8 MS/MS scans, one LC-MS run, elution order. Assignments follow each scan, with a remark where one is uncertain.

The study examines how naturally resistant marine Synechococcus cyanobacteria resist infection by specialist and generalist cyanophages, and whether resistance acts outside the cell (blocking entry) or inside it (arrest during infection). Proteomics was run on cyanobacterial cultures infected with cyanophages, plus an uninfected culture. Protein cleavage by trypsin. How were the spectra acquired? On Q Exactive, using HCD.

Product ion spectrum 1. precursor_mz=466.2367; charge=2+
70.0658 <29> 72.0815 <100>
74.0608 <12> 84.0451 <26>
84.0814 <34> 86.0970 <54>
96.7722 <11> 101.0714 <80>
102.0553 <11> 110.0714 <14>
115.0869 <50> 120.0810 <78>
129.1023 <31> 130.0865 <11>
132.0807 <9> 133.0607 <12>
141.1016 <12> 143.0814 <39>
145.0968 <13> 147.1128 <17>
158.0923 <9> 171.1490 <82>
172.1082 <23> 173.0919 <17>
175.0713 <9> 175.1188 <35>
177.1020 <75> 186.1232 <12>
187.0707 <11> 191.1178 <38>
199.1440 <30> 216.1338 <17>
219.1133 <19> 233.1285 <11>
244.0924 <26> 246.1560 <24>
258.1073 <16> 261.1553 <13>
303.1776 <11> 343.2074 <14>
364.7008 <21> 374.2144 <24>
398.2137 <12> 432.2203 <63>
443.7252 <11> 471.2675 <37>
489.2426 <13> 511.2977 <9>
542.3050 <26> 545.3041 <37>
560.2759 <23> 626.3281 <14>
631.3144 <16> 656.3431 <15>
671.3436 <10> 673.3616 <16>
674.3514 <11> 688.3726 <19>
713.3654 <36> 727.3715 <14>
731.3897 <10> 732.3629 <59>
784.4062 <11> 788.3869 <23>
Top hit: AADQLGEAR via the M+1 peak
Confidence: high
PTMs: none
Theoretical neutral mass: 929.4567 Da
Marked peaks:
  175.1188 y1
  246.1560 y2
  432.2203 y4
  545.3041 y5
  673.3616 y6
  788.3869 y7
  143.0814 b2
  258.1073 b3
  158.0923 y1-NH3
  115.0869 a2
  84.0451 E-H2O immonium
  86.0970 L/I immonium
  101.0714 Q immonium
  102.0553 E immonium

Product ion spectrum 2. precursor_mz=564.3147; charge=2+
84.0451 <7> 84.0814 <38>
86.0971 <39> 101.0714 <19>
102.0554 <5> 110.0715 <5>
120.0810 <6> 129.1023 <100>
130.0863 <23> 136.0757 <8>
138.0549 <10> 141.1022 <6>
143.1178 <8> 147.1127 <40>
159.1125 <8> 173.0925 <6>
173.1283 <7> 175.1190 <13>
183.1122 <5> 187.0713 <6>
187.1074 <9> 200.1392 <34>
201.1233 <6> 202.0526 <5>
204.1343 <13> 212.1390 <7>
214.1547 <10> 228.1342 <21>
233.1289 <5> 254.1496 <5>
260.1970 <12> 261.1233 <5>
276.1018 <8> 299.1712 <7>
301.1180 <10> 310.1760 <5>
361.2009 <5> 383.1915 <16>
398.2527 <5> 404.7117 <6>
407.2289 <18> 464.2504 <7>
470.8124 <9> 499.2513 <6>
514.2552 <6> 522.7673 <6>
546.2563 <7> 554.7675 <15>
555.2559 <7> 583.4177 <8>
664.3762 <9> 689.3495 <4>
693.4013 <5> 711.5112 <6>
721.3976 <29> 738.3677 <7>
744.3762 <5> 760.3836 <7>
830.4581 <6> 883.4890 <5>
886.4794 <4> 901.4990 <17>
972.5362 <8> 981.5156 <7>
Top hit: [Carbamidomethyl]-AIRPPEPYK
Confidence: low
Marked peaks:
  147.1127 y1
  310.1760 y2
  407.2289 y3
  886.4794 y7
  398.2527 b3
  721.3976 b6
  361.2009 b6++
  981.5156 b8
  129.1023 y1-H2O
  130.0863 y1-NH3
  101.0714 a1
  214.1547 a2
  693.4013 a6
  84.0451 E-H2O immonium
  84.0814 K-NH3 immonium
  86.0971 L/I immonium
  102.0554 E immonium
  136.0757 Y immonium

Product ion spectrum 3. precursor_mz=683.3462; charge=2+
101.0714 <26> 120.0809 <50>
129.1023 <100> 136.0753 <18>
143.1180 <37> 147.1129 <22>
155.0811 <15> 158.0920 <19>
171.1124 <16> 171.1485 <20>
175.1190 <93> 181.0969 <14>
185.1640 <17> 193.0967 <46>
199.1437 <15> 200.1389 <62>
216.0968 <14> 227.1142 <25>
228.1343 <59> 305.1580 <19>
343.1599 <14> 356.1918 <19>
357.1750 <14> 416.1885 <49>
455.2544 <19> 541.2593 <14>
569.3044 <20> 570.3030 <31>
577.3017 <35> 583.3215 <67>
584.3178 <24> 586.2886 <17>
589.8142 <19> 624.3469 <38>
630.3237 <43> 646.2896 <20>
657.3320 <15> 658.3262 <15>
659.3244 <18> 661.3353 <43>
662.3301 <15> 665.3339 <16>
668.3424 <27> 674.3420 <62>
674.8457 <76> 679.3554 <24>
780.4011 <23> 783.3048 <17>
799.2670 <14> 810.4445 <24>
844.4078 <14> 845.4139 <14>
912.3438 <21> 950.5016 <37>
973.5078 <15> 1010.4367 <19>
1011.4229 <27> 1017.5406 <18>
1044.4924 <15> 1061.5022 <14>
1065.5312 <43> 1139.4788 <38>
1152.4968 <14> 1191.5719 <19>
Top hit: [Carbamidomethyl]-SRDGLTGQATFR
Confidence: medium
Marked peaks:
  175.1190 y1
  679.3554 y6
  780.4011 y7
  950.5016 y9
  1065.5312 y10
  416.1885 b3
  586.2886 b5
  1044.4924 b10
  1191.5719 b11
  158.0920 y1-NH3
  305.1580 y2-NH3
  661.3353 y6-H2O
  662.3301 y6-NH3
  674.3420 prec-H2O++
  101.0714 Q immonium
  120.0809 F immonium
  674.8457 prec-H2O++ isotope

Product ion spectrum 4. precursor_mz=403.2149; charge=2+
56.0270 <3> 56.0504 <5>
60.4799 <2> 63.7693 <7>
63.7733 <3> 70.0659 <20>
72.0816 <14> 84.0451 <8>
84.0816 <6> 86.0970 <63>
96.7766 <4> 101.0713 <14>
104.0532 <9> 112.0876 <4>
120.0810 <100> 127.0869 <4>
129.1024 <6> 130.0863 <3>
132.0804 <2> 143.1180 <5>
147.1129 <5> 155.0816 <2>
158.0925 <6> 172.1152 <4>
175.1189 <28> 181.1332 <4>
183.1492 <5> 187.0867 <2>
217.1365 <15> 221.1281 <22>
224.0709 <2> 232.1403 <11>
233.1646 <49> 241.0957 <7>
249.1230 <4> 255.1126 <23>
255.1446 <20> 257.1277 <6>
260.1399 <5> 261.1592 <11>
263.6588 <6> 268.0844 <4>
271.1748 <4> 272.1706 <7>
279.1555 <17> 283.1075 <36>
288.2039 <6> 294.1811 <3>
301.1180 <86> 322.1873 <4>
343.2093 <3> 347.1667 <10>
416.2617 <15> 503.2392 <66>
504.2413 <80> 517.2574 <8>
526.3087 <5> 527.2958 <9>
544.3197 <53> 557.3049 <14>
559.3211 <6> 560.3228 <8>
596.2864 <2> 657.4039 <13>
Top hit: TFPIN[Deamidated]GR
Confidence: low
Marked peaks:
  175.1189 y1
  232.1403 y2
  347.1667 y3
  557.3049 y5
  279.1555 y5++
  249.1230 b2
  158.0925 y1-NH3
  221.1281 a2
  70.0659 P immonium
  86.0970 L/I immonium
  112.0876 R-NH3 immonium
  120.0810 F immonium

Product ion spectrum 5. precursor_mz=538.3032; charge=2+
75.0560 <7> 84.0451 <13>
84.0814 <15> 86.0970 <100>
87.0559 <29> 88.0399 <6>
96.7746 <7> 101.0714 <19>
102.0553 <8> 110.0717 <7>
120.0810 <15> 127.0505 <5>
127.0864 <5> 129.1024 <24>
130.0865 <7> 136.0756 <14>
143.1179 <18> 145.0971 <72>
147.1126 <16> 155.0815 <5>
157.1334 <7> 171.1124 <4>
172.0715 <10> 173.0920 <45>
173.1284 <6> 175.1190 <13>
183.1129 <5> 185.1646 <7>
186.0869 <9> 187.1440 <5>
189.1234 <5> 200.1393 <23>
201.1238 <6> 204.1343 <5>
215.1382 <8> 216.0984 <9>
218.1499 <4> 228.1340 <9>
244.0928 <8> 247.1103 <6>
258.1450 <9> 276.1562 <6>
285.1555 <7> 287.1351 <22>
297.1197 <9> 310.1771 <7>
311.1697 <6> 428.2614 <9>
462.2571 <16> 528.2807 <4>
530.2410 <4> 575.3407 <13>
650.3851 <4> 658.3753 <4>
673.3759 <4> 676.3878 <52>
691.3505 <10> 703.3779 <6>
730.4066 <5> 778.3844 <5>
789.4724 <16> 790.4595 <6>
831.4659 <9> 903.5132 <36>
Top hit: TANITLSVT[Formyl]K
Confidence: fairly high
PTMs: formylation on T9
Theoretical neutral mass: 1074.5921 Da
Marked peaks:
  147.1126 y1
  276.1562 y2
  462.2571 y4
  575.3407 y5
  676.3878 y6
  789.4724 y7
  903.5132 y8
  173.0920 b2
  287.1351 b3
  129.1024 y1-H2O
  130.0865 y1-NH3
  258.1450 y2-H2O
  658.3753 y6-H2O
  155.0815 b2-H2O
  145.0971 a2
  173.1284 LS-CO internal
  183.1129 LS-H2O internal
  186.0869 AN internal
  187.1440 IT-CO internal
  200.1393 NI-CO internal
  201.1238 LS internal
  215.1382 IT internal
  228.1340 NI internal
  84.0814 K-NH3 immonium
  86.0970 L/I immonium
  87.0559 N immonium

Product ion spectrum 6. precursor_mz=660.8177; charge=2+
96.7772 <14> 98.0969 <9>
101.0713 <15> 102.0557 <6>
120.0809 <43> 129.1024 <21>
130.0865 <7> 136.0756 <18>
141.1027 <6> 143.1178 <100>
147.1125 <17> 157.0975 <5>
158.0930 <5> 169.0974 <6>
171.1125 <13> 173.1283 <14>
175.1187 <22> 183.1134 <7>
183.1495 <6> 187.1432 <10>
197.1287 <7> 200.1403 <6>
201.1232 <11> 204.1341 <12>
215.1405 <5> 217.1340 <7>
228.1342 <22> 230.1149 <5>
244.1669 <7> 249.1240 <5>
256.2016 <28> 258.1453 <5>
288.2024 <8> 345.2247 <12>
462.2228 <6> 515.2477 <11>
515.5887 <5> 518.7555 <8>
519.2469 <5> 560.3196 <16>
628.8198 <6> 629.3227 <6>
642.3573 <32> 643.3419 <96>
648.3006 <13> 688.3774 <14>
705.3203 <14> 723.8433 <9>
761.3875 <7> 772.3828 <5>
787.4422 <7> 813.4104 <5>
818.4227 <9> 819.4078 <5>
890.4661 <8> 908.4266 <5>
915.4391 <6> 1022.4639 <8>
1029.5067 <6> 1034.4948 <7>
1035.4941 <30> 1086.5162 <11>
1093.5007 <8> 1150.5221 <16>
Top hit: [Carbamidomethyl]-IGANM[Oxidation]IWDAEK
Confidence: fairly high
PTMs: carbamidomethylation on the N-terminus and oxidation on M5
Theoretical neutral mass: 1319.6180 Da
Marked peaks:
  147.1125 y1
  462.2228 y4
  648.3006 y5
  761.3875 y6
  908.4266 y7
  1022.4639 y8
  1093.5007 y9
  1150.5221 y10
  171.1125 b1
  228.1342 b2
  129.1024 y1-H2O
  130.0865 y1-NH3
  258.1453 y2-H2O
  1029.5067 y9-CH4SO
  143.1178 a1
  200.1403 a2
  628.8198 prec-CH4SO++
  102.0557 E immonium
  629.3227 prec-CH4SO++ isotope

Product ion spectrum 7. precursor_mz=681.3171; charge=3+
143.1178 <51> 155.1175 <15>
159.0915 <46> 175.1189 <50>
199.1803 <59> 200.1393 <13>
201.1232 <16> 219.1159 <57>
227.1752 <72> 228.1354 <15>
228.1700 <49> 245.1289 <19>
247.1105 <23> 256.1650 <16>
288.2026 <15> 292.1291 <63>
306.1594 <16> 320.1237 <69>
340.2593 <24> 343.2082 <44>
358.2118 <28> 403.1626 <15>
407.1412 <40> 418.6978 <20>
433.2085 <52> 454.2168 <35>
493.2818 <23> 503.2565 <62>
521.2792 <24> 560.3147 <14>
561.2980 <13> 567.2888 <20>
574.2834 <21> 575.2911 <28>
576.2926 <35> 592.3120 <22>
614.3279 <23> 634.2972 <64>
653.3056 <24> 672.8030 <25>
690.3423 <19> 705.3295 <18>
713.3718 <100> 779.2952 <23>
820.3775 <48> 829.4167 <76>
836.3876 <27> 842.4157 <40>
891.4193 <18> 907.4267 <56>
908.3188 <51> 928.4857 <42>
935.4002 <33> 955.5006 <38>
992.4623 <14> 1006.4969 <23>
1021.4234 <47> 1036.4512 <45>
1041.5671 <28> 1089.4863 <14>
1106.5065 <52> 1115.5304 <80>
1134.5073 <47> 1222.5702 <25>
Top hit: [Carbamidomethyl]-IGEVHDGAAVTDWMAQER
Confidence: low
Next best: IGEVH[Carbamidomethyl]DGAAVTDWMAQER - very low
The site of the modification is ambiguous.
Marked peaks (top candidate):
  175.1189 y1
  503.2565 y4
  634.2972 y5
  820.3775 y6
  935.4002 y7
  1036.4512 y8
  228.1354 b2
  836.3876 b8
  418.6978 b8++
  907.4267 b9
  454.2168 b9++
  1006.4969 b10
  1222.5702 b12
  575.2911 b5-H2O
  143.1178 a1
  200.1393 a2
  403.1626 TDW internal
  159.0915 W immonium

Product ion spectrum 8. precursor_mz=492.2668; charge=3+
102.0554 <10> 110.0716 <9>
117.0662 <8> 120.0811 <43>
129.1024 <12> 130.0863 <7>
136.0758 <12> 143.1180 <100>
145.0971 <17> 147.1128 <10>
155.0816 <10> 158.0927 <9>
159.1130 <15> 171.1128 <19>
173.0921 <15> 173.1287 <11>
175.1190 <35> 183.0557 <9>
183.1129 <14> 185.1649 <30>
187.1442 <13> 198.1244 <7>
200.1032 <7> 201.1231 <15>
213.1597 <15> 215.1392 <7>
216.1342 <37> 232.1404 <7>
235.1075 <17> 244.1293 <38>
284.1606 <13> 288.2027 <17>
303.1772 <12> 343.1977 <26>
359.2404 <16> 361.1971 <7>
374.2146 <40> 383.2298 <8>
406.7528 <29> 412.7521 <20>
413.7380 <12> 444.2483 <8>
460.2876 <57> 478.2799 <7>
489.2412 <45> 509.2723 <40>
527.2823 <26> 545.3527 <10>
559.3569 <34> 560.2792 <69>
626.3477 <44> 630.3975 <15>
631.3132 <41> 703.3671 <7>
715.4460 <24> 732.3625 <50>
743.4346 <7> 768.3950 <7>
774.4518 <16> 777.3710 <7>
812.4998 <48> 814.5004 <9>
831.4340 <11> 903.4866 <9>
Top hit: [Carbamidomethyl]-SVVTTVVTAADAAGR
Confidence: medium
Marked peaks:
  175.1190 y1
  232.1404 y2
  303.1772 y3
  374.2146 y4
  489.2412 y5
  560.2792 y6
  631.3132 y7
  732.3625 y8
  831.4340 y9
  244.1293 b2
  343.1977 b3
  444.2483 b4
  743.4346 b7
  158.0927 y1-NH3
  527.2823 b5-H2O
  626.3477 b6-H2O
  117.0662 a1
  216.1342 a2
  200.1032 AAG internal